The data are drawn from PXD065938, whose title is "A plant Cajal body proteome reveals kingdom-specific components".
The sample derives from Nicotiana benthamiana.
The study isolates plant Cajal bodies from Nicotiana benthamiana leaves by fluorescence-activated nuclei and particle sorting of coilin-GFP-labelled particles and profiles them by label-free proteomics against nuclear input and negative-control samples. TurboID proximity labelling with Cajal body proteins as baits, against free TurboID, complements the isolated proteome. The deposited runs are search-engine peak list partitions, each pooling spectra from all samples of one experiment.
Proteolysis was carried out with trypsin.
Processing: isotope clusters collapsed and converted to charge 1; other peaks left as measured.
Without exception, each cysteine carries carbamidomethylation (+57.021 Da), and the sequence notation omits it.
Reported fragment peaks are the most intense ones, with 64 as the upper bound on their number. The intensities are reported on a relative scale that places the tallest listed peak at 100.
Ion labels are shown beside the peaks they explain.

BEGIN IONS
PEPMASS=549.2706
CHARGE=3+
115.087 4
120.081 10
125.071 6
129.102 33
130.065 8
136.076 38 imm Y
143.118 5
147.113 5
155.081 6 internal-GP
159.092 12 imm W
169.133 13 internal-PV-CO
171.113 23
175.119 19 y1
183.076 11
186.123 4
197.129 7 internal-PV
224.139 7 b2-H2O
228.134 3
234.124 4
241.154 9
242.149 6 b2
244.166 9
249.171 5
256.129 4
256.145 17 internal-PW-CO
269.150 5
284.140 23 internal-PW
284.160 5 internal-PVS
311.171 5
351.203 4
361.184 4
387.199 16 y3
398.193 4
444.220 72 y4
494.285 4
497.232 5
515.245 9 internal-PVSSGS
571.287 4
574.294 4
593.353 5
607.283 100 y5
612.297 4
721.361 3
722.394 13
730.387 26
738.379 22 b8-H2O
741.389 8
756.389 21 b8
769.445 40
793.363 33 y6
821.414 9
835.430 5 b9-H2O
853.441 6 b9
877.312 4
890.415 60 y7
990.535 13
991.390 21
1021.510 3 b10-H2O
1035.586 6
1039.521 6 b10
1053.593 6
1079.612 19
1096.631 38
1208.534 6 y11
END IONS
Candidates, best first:
- [+42.0106]-AKPVSSGSPWYGPDR - 85%
Calculated mass: 1644.7896 Da | Precursor mass error: +0.2 ppm | Bond coverage: 8 of 14 | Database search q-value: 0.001 | Precursor neutral mass: 1644.790 Da | Order not shown by the fragments: A1-K2, P3-V4, S5-S8, P13-D14